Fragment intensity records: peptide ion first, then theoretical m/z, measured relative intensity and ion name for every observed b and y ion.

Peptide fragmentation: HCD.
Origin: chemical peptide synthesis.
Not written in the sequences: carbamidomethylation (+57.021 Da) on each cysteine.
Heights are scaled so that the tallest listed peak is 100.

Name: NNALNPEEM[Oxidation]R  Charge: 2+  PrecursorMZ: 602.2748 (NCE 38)
| 175.1190 | 11 | (y(1)),
| 229.0931 | 100 | (b(2)),
| 300.1302 | 82 | (b(3)),
| 322.1544 | 7 | (y(2)),
| 339.1498 | 7 | (y(5)^2+),
| 413.2143 | 4 | (b(4)),
| 451.1969 | 6 | (y(3)),
| 527.2573 | 2 | (b(5)),
| 580.2396 | 3 | (y(4)),
| 677.2923 | 46 | (y(5)),
| 791.3352 | 19 | (y(6)),
| 904.4193 | 11 | (y(7)),
| 975.4564 | 4 | (y(8))

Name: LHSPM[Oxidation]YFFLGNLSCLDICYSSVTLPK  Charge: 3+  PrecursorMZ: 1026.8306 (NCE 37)
| 147.1128 | 15 | (y(1)),
| 244.1656 | 100 | (y(2)),
| 251.1503 | 42 | (b(2)),
| 338.1823 | 24 | (b(3)),
| 357.2496 | 15 | (y(3)),
| 446.7047 | 10 | (b(7)^2+),
| 458.2973 | 22 | (y(4)),
| 520.2390 | 10 | (b(8)^2+),
| 557.3657 | 6 | (y(5)),
| 582.2704 | 11 | (b(5)),
| 605.2917 | 3 | (b(10)^2+),
| 644.3978 | 9 | (y(6)),
| 718.8552 | 4 | (b(12)^2+),
| 731.4298 | 14 | (y(7)),
| 745.3338 | 16 | (b(6)),
| 892.4022 | 22 | (b(7)),
| 894.4931 | 14 | (y(8)),
| 1039.4706 | 29 | (b(8)),
| 1054.5238 | 21 | (y(9)),
| 1152.5547 | 10 | (b(9)),
| 1167.6078 | 6 | (y(10)),
| 1209.5762 | 7 | (b(10)),
| 1282.6348 | 10 | (y(11)),
| 1323.6190 | 14 | (b(11)),
| 1395.7189 | 6 | (y(12)),
| 1642.7815 | 3 | (y(14))

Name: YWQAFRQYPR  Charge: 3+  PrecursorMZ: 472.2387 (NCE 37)
| 175.1190 | 19 | (y(1)),
| 272.1717 | 19 | (y(2)),
| 350.1499 | 6 | (b(2)),
| 360.2010 | 3 | (y(5)^2+),
| 433.7352 | 8 | (y(6)^2+),
| 435.2350 | 10 | (y(3)),
| 469.2538 | 32 | (y(7)^2+),
| 478.2085 | 1 | (b(3)),
| 533.2831 | 100 | (y(8)^2+),
| 563.2936 | 15 | (y(4)),
| 626.3227 | 67 | (y(9)^2+),
| 866.4631 | 1 | (y(6)),
| 937.5002 | 1 | (y(7)),
| 980.4737 | 2 | (b(7))

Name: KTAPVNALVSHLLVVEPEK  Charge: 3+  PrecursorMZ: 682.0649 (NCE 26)
| 147.1128 | 2 | (y(1)),
| 301.1870 | 1 | (b(3)),
| 341.6978 | 1 | (b(7)^2+),
| 373.2082 | 4 | (y(3)),
| 502.2508 | 1 | (y(4)),
| 559.8195 | 2 | (b(11)^2+),
| 601.3192 | 1 | (y(5)),
| 616.3615 | 3 | (b(12)^2+),
| 672.9036 | 2 | (b(13)^2+),
| 682.3882 | 100 | (b(7)),
| 700.3876 | 2 | (y(6)),
| 722.4377 | 2 | (b(14)^2+),
| 771.9719 | 2 | (b(15)^2+),
| 774.4432 | 1 | (y(14)^2+),
| 795.4723 | 1 | (b(8)),
| 813.4716 | 3 | (y(7)),
| 836.4932 | 2 | (b(16)^2+),
| 872.5038 | 5 | (y(16)^2+),
| 908.0223 | 5 | (y(17)^2+),
| 926.5557 | 1 | (y(8)),
| 949.5410 | 2 | (b(18)^2+),
| 958.5462 | 6 | (y(18)^2+)

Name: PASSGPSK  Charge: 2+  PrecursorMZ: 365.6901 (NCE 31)
| 147.1128 | 13 | (y(1)),
| 169.0972 | 34 | (b(2)),
| 234.1448 | 6 | (y(2)),
| 256.1292 | 7 | (b(3)),
| 331.1976 | 18 | (y(3)),
| 388.2191 | 23 | (y(4)),
| 400.1827 | 5 | (b(5)),
| 475.2511 | 19 | (y(5)),
| 562.2831 | 81 | (y(6)),
| 633.3203 | 100 | (y(7))

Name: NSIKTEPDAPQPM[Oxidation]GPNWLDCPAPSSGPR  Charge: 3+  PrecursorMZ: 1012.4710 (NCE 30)
| 175.1190 | 1 | (y(1)),
| 202.0822 | 4 | (b(2)),
| 272.1717 | 3 | (y(2)),
| 300.6586 | 1 | (y(6)^2+),
| 315.1663 | 7 | (b(3)),
| 329.1932 | 4 | (y(3)),
| 384.7036 | 2 | (y(8)^2+),
| 416.2252 | 3 | (y(4)),
| 443.2613 | 1 | (b(4)),
| 464.7189 | 3 | (y(9)^2+),
| 478.7378 | 2 | (b(9)^2+),
| 503.2572 | 2 | (y(5)),
| 544.3090 | 5 | (b(5)),
| 578.7744 | 1 | (y(11)^2+),
| 591.2935 | 1 | (b(11)^2+),
| 600.3100 | 31 | (y(6)),
| 671.3471 | 4 | (y(7)),
| 671.8141 | 1 | (y(12)^2+),
| 673.3515 | 21 | (b(6)),
| 768.3999 | 39 | (y(8)),
| 770.4043 | 3 | (b(7)),
| 777.3619 | 5 | (y(14)^2+),
| 805.8726 | 7 | (y(15)^2+),
| 847.3961 | 2 | (b(16)^2+),
| 879.3903 | 2 | (y(16)^2+),
| 885.4312 | 7 | (b(8)),
| 927.9167 | 73 | (y(17)^2+),
| 928.4305 | 100 | (y(9)),
| 940.4358 | 4 | (b(17)^2+),
| 956.4683 | 25 | (b(9)),
| 996.9778 | 1 | (b(18)^2+),
| 1040.4724 | 10 | (y(19)^2+),
| 1043.4575 | 33 | (y(10)),
| 1053.5211 | 1 | (b(10)),
| 1075.9910 | 2 | (y(20)^2+),
| 1156.5415 | 18 | (y(11)),
| 1181.5797 | 32 | (b(11)),
| 1182.0308 | 3 | (y(22)^2+),
| 1183.0330 | 2 | (b(21)^2+),
| 1342.6208 | 6 | (y(12)),
| 1361.1234 | 1 | (y(25)^2+),
| 1425.6678 | 3 | (b(13)),
| 1456.6638 | 1 | (y(13)),
| 1482.6893 | 1 | (b(14)),
| 1553.7166 | 5 | (y(14)),
| 1610.7380 | 7 | (y(15)),
| 1693.7850 | 1 | (b(16)),
| 1854.8262 | 3 | (y(17))

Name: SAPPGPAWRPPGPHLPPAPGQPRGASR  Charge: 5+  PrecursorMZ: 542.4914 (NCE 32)
| 159.0764 | 12 | (b(2)),
| 175.1190 | 3 | (y(1)),
| 256.1292 | 1 | (b(3)),
| 309.1703 | 4 | (y(9)^3+),
| 322.1854 | 1 | (y(6)^2+),
| 365.2002 | 7 | (y(11)^3+),
| 390.2096 | 1 | (y(4)),
| 397.5511 | 100 | (y(12)^3+),
| 414.7254 | 1 | (y(8)^2+),
| 463.2518 | 21 | (y(9)^2+),
| 498.7703 | 10 | (y(10)^2+),
| 513.2831 | 2 | (y(15)^3+),
| 547.2967 | 61 | (y(11)^2+),
| 595.8231 | 92 | (y(12)^2+),
| 596.9921 | 2 | (y(18)^3+),
| 634.8304 | 1 | (b(13)^2+),
| 649.0258 | 2 | (y(19)^3+),
| 652.3651 | 4 | (y(13)^2+),
| 711.0522 | 3 | (y(20)^3+),
| 764.3726 | 3 | (b(8)),
| 767.0822 | 3 | (y(22)^3+),
| 786.0893 | 8 | (y(23)^3+),
| 818.4402 | 4 | (y(24)^3+)

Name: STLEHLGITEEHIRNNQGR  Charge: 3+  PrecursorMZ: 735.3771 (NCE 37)
| 175.1190 | 33 | (y(1)),
| 189.0870 | 10 | (b(2)),
| 232.1404 | 9 | (y(2)),
| 497.7681 | 17 | (y(8)^2+),
| 541.2798 | 8 | (b(10)^2+),
| 562.2894 | 14 | (y(9)^2+),
| 568.2725 | 10 | (b(5)),
| 588.2849 | 13 | (y(5)),
| 677.3345 | 28 | (y(11)^2+),
| 733.8766 | 13 | (y(12)^2+),
| 762.3873 | 100 | (y(13)^2+),
| 818.9293 | 77 | (y(14)^2+),
| 887.4588 | 23 | (y(15)^2+),
| 951.9801 | 11 | (y(16)^2+),
| 1210.5950 | 10 | (b(11))

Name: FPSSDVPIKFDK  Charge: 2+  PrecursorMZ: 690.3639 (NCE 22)
| 147.1128 | 11 | (y(1)),
| 245.1284 | 15 | (b(2)),
| 262.1397 | 9 | (y(2)),
| 332.1605 | 6 | (b(3)),
| 409.2082 | 13 | (y(3)),
| 419.1925 | 3 | (b(4)),
| 534.2195 | 15 | (b(5)),
| 537.3031 | 6 | (y(4)),
| 559.7977 | 6 | (b(10)^2+),
| 568.3033 | 22 | (y(10)^2+),
| 616.8297 | 100 | (y(11)^2+),
| 633.2878 | 23 | (b(6)),
| 747.4399 | 40 | (y(6)),
| 843.4247 | 5 | (b(8)),
| 846.5084 | 13 | (y(7)),
| 961.5353 | 8 | (y(8)),
| 971.5197 | 3 | (b(9)),
| 1048.5674 | 10 | (y(9)),
| 1118.5880 | 5 | (b(10)),
| 1135.5994 | 34 | (y(10)),
| 1232.6521 | 2 | (y(11)),
| 1233.6150 | 10 | (b(11))

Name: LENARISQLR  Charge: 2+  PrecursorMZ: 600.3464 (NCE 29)
| 175.1190 | 100 | (y(1)),
| 243.1339 | 26 | (b(2)),
| 288.2030 | 6 | (y(2)),
| 357.1768 | 8 | (b(3)),
| 479.2831 | 88 | (y(8)^2+),
| 503.2936 | 11 | (y(4)),
| 584.3151 | 7 | (b(5)),
| 616.3777 | 31 | (y(5)),
| 912.4897 | 31 | (b(8)),
| 1025.5739 | 28 | (b(9))

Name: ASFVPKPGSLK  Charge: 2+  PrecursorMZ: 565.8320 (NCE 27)
| 147.1128 | 5 | (y(1)),
| 159.0764 | 3 | (b(2)),
| 260.1969 | 1 | (y(2)),
| 306.1448 | 32 | (b(3)),
| 315.2027 | 1 | (y(6)^2+),
| 347.2289 | 1 | (y(3)),
| 363.7291 | 12 | (y(7)^2+),
| 404.2504 | 1 | (y(4)),
| 405.2133 | 11 | (b(4)),
| 413.2633 | 8 | (y(8)^2+),
| 486.7975 | 10 | (y(9)^2+),
| 501.3031 | 25 | (y(5)),
| 530.3135 | 9 | (y(10)^2+),
| 629.3981 | 3 | (y(6)),
| 726.4509 | 100 | (y(7)),
| 784.4352 | 1 | (b(8)),
| 825.5193 | 8 | (y(8)),
| 871.4672 | 1 | (b(9)),
| 972.5877 | 4 | (y(9)),
| 984.5513 | 1 | (b(10)),
| 1059.6198 | 1 | (y(10))

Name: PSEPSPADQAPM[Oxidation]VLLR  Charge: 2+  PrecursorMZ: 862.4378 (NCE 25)
| 175.1190 | 12 | (y(1)),
| 185.0921 | 12 | (b(2)),
| 288.2030 | 8 | (y(2)),
| 314.1347 | 39 | (b(3)),
| 401.2871 | 9 | (y(3)),
| 411.1874 | 5 | (b(4)),
| 498.2195 | 28 | (b(5)),
| 500.3555 | 3 | (y(4)),
| 613.8317 | 38 | (y(11)^2+),
| 657.3477 | 5 | (y(12)^2+),
| 666.3093 | 5 | (b(7)),
| 705.8741 | 100 | (y(13)^2+),
| 744.4437 | 36 | (y(6)),
| 770.3954 | 16 | (y(14)^2+),
| 781.3363 | 17 | (b(8)),
| 813.9114 | 4 | (y(15)^2+),
| 815.4808 | 16 | (y(7)),
| 909.3948 | 5 | (b(9)),
| 943.5394 | 23 | (y(8)),
| 980.4319 | 10 | (b(10)),
| 1058.5663 | 10 | (y(9)),
| 1129.6034 | 4 | (y(10)),
| 1226.6561 | 36 | (y(11)),
| 1313.6882 | 8 | (y(12)),
| 1323.5885 | 2 | (b(13)),
| 1410.7410 | 28 | (y(13)),
| 1539.7836 | 2 | (y(14)),
| 1549.7567 | 3 | (b(15)),
| 1626.8156 | 2 | (y(15))